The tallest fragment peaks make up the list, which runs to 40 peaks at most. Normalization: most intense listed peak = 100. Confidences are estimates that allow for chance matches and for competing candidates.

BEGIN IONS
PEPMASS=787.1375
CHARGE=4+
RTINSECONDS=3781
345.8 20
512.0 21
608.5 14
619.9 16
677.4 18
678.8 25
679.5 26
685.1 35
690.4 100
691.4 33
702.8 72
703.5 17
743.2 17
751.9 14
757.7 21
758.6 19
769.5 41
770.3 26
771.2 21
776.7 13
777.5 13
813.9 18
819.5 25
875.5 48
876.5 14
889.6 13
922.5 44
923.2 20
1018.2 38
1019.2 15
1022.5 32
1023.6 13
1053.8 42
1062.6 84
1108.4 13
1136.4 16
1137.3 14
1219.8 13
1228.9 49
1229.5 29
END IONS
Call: TPAVTGEYLETADVKFDQSAFGQPIVSM(+15.99)K
Match probability: 60%
Precursor neutral mass: 3144.521 Da
Assignments: y6 = 690.4, b20++ = 1062.6, b23++ = 1228.9, y8 = 875.5, b20-H2O++ = 1053.8, b19-H2O++ = 1018.2, y6 isotope = 691.4, y9 = 1022.5, b8 = 819.5, y9++ = 512.0, y6++ = 345.8, b21++ = 1136.4, y8 isotope = 876.5, b23-H2O++ = 1219.8, y9 isotope = 1023.6

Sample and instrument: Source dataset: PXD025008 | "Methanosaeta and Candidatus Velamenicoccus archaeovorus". The sample: run type: fraction series; organism: Methanosaeta and Candidatus Velamenicoccus archaeovorus (enrichment culture); material: cells; medium: methanogenic medium with limonene as carbon source; fraction: gel slice 01. Protease: trypsin. Instrument = LTQ Orbitrap Velos; fragmentation = CID. Fragment tolerance: 0.5 m/z.